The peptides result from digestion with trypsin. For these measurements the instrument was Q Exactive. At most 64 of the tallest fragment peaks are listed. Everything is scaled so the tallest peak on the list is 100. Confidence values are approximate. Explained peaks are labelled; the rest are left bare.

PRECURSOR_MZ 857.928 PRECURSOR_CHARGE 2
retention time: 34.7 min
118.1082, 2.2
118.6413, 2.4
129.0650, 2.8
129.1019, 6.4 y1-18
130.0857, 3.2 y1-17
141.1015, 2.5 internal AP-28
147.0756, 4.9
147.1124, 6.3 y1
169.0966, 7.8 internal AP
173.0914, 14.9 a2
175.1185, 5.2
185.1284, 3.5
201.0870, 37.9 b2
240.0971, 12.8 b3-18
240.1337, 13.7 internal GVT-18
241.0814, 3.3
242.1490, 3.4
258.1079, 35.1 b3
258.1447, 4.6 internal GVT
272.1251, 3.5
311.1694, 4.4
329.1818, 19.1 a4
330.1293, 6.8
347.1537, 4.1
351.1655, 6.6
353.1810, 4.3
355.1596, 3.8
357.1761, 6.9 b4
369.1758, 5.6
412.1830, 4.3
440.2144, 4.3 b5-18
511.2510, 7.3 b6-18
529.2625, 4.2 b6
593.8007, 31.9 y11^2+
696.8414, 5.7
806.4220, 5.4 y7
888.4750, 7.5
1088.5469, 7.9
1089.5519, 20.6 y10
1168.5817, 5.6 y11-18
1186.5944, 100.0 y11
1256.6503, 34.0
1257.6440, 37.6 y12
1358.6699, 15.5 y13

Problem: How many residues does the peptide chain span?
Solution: Length: 17 residues.

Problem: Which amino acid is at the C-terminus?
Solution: Lysine, written K.

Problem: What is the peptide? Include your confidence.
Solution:
* AEGVTAPPADETQSLTK (very high)

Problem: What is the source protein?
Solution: Sugar phosphate transporter domain-containing protein (PANT1444_LOCUS11502, A0A7S0ETA6), residues 324 to 340.

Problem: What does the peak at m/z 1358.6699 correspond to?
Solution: What appears at m/z 1358.6699 is y13, namely the last 13 residues (TAPPADETQSLTK), charge 1+.